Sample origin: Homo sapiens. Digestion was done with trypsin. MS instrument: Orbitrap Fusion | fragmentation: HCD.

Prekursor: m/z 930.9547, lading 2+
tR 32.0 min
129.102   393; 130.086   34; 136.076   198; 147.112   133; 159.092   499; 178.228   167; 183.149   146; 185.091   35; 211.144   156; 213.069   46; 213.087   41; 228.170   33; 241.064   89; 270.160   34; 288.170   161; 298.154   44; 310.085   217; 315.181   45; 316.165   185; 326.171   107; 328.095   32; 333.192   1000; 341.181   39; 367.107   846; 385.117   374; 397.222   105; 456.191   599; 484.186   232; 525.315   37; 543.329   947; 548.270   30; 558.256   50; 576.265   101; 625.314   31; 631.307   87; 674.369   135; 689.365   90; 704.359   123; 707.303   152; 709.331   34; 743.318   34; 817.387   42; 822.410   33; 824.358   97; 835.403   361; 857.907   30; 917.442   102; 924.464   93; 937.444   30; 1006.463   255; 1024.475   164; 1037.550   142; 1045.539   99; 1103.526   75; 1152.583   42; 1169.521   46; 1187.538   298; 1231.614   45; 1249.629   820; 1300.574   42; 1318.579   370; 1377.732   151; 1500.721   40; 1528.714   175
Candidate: C[Pyro-carbamidomethyl]PSGVKPDLSYMPIWK, probability 75%
Precursor neutral mass: 1859.895 Da
Marked peaks: y1 147.112 | y2 333.192 | y4 543.329 | y5 674.369 | y7 924.464 | y8 1037.550 | y9 1152.583 | y10 1249.629 | y10 2+ 625.314 | y11 1377.732 | y11 2+ 689.365 | b2 241.064 | b3 328.095 | b4 385.117 | b5 484.186 | b7 709.331 | b8 824.358 | b9 937.444 | b10 1024.475 | b11 1187.538 | b12 1318.579 | b14 1528.714 | b15 2+ 857.907 | y1-H2O 129.102 | y1-NH3 130.086 | y2-H2O 315.181 | y2-NH3 316.165 | y4-H2O 525.315 | y10-H2O 1231.614 | b3-H2O 310.085 | b4-H2O 367.107 | b10-H2O 1006.463 | b11-H2O 1169.521 | b12-H2O 1300.574 | a2 213.069 | a5 456.191 | a14 1500.721 | internal-PI-CO 183.149 | internal-PS 185.091 | internal-PI 211.144 | internal-PD 213.087 | internal-VK 228.170 | internal-PDL 326.171 | internal-KPD 341.181 | internal-PIW 397.222 | internal-PDLSY 576.265 | internal-PDLSYM 707.303 | imm Y 136.076 | imm W 159.092